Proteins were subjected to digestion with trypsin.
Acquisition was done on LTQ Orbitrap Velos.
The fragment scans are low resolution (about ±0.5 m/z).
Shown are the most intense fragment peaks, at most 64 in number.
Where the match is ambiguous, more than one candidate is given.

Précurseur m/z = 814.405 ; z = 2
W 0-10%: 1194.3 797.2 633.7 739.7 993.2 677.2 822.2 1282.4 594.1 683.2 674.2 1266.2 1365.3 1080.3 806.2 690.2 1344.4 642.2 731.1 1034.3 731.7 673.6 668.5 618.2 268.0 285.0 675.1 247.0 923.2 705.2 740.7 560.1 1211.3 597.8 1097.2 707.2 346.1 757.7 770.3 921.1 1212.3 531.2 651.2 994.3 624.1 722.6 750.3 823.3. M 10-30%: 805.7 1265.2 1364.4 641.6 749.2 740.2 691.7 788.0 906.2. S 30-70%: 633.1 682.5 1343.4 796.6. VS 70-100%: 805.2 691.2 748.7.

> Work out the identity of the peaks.
247.0 y2+
346.1 y3+
531.2 y5+
618.2 y6+
705.2 y7+
921.1 y9+
1034.3 y10+
1343.4 y13+
285.0 b2+
594.1 b5+
707.2 b6+
822.2 b7+
923.2 b8+
1097.2 b10+
1211.3 b11+
1282.4 b12+
641.6 b12++
691.2 b13++
748.7 b14++
268.0 b2-NH3+
690.2 b6-NH3+
906.2 b8-NH3+
993.2 b9-NH3+
1080.3 b10-NH3+
1194.3 b11-NH3+
1265.2 b12-NH3+
1364.4 b13-NH3+
739.7 b14-H2O++
805.2 precursor-H2O++
823.3 b7+ isotope
994.3 b9-NH3+ isotope
1212.3 b11+ isotope
1266.2 b12-NH3+ isotope
1344.4 y13+ isotope
1365.3 b13-NH3+ isotope

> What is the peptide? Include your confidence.
QRPPDLDTSSNAVDL, 99%

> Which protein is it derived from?
Complement C1r subcomponent (C1R, P00736), residues 271 to 285.